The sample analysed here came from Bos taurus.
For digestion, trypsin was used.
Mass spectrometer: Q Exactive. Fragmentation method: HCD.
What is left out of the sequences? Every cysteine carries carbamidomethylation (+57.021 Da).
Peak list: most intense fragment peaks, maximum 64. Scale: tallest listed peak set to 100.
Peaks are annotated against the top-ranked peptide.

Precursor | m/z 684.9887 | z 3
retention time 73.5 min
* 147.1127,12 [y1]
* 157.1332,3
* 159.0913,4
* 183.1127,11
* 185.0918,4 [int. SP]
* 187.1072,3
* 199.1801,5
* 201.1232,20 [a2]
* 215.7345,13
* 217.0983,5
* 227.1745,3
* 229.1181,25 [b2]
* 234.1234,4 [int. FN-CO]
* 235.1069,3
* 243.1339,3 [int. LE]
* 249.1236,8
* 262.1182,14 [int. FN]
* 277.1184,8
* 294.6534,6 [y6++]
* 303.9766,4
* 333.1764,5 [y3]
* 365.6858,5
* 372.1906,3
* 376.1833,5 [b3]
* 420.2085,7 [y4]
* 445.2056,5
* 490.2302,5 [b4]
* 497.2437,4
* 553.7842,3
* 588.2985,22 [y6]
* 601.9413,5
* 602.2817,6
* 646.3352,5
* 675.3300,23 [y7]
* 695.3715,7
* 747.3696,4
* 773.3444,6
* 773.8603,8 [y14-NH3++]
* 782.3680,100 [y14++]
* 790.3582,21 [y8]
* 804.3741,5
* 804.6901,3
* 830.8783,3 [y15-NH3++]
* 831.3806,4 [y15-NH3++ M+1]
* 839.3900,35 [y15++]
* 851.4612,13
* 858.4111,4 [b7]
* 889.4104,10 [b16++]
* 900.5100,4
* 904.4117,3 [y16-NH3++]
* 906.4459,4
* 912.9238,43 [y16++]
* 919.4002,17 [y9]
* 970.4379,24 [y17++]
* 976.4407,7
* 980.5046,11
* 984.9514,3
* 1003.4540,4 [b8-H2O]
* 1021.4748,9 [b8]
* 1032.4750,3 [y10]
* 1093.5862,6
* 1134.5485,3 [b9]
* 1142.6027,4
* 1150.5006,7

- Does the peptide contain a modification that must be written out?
  Nope.

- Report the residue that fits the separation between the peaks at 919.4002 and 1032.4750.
  Delta = 113.0748; match: leucine or isoleucine (L/I) (residue mass 113.0841).

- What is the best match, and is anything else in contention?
  LDFNPDRYLEDSPASGEK
Estimated confidence: secure, 99%
Alternative assignments: n/a
Another precursor seems to contribute: EFIEGVSQFSVK (2+), giving 277.1184 = b2, 695.3715 = y6, 851.4612 = y8, 980.5046 = y9, 1093.5862 = y10